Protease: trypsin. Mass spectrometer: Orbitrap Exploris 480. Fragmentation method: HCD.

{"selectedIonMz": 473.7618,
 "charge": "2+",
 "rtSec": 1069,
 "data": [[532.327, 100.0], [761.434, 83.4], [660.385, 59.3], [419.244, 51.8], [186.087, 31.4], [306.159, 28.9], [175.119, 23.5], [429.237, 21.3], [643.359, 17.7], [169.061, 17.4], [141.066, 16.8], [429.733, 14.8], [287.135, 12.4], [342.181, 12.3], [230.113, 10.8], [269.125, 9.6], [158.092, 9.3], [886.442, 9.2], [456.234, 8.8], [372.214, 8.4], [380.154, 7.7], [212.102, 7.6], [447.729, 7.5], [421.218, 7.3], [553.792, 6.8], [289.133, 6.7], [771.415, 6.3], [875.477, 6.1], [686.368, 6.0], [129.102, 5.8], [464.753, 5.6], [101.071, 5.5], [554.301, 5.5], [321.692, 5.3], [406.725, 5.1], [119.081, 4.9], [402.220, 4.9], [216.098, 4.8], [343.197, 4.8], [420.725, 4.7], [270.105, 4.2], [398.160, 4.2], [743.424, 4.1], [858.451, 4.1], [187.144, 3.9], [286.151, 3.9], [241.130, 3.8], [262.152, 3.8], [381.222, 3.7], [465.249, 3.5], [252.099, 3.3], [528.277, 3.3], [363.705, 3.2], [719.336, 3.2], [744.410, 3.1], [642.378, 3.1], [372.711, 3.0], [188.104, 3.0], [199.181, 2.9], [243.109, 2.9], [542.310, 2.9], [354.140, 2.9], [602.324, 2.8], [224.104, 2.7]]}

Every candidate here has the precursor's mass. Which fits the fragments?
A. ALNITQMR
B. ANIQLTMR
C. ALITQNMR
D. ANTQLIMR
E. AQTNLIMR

D
Number of matched b and y ions: 3 for A, 6 for B, 3 for C, 11 for D and 6 for E.

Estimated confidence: almost certain
Identified fragments:
101.071 Q immonium
158.092 a2+
169.061 b2-NH3+
175.119 y1+
186.087 b2+
188.104 internal-NT-CO
212.102 internal-TQ-H2O
216.098 internal-NT
230.113 internal-TQ
269.125 b3-H2O+
270.105 b3-NH3+
287.135 b3+
289.133 y2-NH3+
306.159 y2+
343.197 internal-TQL
372.214 y6-H2O++
372.711 y6-NH3++
381.222 y6++
402.220 y3-NH3+
419.244 y3+
429.237 y7-H2O++
429.733 y7-NH3++
464.753 prec-H2O++
465.249 prec-NH3++
528.277 b5+
532.327 y4+
643.359 y5-NH3+
660.385 y5+
743.424 y6-H2O+
744.410 y6-NH3+
761.434 y6+
858.451 y7-NH3+
875.477 y7+